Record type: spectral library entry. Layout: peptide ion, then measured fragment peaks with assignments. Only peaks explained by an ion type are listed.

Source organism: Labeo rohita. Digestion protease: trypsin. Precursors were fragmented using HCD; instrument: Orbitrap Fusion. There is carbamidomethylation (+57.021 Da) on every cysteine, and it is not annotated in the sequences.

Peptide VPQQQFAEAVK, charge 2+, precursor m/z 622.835
101.070	6	immonium Q
120.080	6	immonium F
129.101	29	y1-H2O
130.085	11	y1-NH3
147.112	26	y1
169.132	15	a2
197.127	12	b2
198.122	7	int PQ-CO
226.117	28	int PQ
246.179	11	y2
257.124	5	int QQ
317.216	12	y3
325.186	5	b3
354.175	5	int PQQ
482.231	7	int PQQQ
515.766	11	y9-H2O++
517.294	11	y5
564.784	19	y10-NH3++
573.298	100	y10++
664.361	14	y6
775.391	6	y7-NH3
792.417	14	y7
903.450	9	y8-NH3
920.477	32	y8
928.443	7	b8
999.476	11	b9
1031.506	12	y9-NH3
1048.535	23	y9
1145.582	6	y10
Assignment confidence: confident

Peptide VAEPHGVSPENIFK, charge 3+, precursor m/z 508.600
110.070	31	immonium H
120.080	66	immonium F
129.101	76	y1-H2O
130.085	26	y1-NH3
143.117	81	a2
147.111	57	y1
171.111	60	b2
244.127	40	int GVS
294.179	65	y2
374.205	16	y6++
521.307	15	y4
564.292	100	y10++
603.813	43	y11-H2O++
612.817	87	y11++
668.330	32	y12-H2O++
712.856	59	y13++
747.395	47	y6
834.423	50	y7
990.515	94	y9
1127.575	26	y10
Assignment confidence: confident